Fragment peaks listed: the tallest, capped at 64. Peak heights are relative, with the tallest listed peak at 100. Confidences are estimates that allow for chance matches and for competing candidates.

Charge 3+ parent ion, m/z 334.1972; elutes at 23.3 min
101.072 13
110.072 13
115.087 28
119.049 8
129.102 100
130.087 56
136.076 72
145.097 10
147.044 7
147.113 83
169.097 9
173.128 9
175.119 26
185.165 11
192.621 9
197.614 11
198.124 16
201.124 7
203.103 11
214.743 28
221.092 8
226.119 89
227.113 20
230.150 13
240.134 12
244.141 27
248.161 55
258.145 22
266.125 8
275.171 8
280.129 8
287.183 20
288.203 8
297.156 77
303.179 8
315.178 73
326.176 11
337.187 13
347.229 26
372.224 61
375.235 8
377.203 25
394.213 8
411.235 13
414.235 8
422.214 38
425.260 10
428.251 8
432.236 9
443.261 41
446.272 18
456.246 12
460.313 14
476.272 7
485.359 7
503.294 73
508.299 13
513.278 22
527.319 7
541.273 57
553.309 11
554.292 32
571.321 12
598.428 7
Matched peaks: 147.113 (y1 +K); 248.161 (y2 +T); 347.229 (y3 +V); 460.313 (y4 +L); 244.141 (b2 +SR); 315.178 (b3 +A); 541.273 (b5 +PE); 129.102 (y1-H2O); 130.087 (y1-NH3); 230.150 (y2-H2O); 227.113 (b2-NH3); 197.614 (b4-H2O(2+)); 287.183 (a3); 513.278 (a5)
Sequence: SRAPELVTK
P(correct): 0.99
Modified residues: none
Chemical formula: C43H77N13O14
Monoisotopic mass: 999.5713 Da
Mass error: -1.5 ppm
Protein's organism: Homo sapiens

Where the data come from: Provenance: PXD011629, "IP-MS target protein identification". Recorded for this sample: material: SDS-PAGE gel band of immunoprecipitate; treatment: immunoprecipitation with monoclonal antibody; extract: antibody pull-down, in-gel digest. Protease: trypsin. Frag. method: HCD.